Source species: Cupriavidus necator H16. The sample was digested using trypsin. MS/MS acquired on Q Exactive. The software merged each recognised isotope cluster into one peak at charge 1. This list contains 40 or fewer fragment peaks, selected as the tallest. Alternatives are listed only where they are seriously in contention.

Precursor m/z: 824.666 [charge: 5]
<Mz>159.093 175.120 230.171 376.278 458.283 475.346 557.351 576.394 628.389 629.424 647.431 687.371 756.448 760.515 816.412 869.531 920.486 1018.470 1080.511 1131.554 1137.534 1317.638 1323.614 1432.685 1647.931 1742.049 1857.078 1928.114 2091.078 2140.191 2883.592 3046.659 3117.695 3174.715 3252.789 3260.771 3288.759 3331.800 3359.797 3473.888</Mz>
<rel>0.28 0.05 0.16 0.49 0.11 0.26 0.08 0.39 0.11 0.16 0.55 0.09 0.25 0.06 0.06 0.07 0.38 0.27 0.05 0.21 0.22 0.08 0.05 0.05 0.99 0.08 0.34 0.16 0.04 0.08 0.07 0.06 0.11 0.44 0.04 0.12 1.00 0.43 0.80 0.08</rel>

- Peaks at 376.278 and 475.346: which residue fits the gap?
  Gap of 99.068 observed, consistent with residue mass 99.068 for valine (V).

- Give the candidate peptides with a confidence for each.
  (+229.16)-LDVAQISEISK(+229.16)VDAPDTFERPIYAGNAIATVK(+229.16), confident

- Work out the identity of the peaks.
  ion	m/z
y1	376.278
y2	475.346
y3	576.394
y4	647.431
y5	760.515
b2	458.283
b3	557.351
b4	628.389
b5	756.448
b6	869.531
b12	1742.049
b13	1857.078
b14	1928.114
b16	2140.191
b22	2883.592
b23	3046.659
b24	3117.695
b25	3174.715
b26	3288.759
b27	3359.797
y4-H2O	629.424
y28-H2O	3473.888
a26	3260.771
a27	3331.800
whole tag	230.171